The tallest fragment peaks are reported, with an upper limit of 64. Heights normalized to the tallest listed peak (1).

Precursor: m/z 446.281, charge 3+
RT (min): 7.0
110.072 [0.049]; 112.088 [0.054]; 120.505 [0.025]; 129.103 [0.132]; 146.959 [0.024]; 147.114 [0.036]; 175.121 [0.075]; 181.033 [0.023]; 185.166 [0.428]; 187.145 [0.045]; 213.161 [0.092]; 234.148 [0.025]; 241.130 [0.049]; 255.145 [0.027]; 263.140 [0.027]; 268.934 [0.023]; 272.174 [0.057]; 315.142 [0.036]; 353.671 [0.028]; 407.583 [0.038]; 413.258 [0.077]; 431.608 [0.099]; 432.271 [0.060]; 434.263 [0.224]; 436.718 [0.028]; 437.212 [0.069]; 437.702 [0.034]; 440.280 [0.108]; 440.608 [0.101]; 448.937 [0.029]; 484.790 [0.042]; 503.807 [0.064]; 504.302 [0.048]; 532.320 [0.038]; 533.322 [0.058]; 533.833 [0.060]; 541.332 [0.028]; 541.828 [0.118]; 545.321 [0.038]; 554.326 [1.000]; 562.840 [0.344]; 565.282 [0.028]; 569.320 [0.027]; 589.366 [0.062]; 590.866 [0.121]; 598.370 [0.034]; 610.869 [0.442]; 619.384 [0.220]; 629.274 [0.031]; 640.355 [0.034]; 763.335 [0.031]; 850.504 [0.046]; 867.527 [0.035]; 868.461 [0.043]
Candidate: VITRPIAGTRPR (prob. 90%)
Formula: C58H105N21O15
Calculated monoisotopic mass: 1335.8099 Da
Explained intensity: 68%
Bond coverage: 5 of 11
Source protein: Anthranilate synthase (DEACI_2586, A0A8S0XC57)
Stretches of unproven order: T3-R4, P5-R10
Fragment ions: y1 at 175.121, y2 at 272.174, y8 at 867.527, y8^2 at 434.263, y10^2 at 562.840, y11^2 at 619.384, y11^3 at 413.258, b2 at 213.161, y2-NH3 at 255.145, y5-NH3 at 569.320, y6-NH3 at 640.355, y8-NH3 at 850.504, y9-NH3^2 at 503.807, y10-NH3^2 at 554.326, y11-NH3^2 at 610.869, a2 at 185.166, precursor-H2O^3 at 440.280, precursor-NH3^3 at 440.608, immonium R-NH3 at 112.088

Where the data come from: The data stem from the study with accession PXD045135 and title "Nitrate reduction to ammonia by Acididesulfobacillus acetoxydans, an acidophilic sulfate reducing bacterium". In terms of species, the sample is from Acididesulfobacillus acetoxydans. Recorded for this sample: strain: DSM 29876; material: cells; medium: anoxic basal medium with glycerol and yeast extract; time: mid-exponential phase; treatment: sulfate as electron acceptor (20 mM sulfate). Proteins were subjected to digestion with trypsin. Fragmentation by HCD; spectra measured on Orbitrap Exploris 480.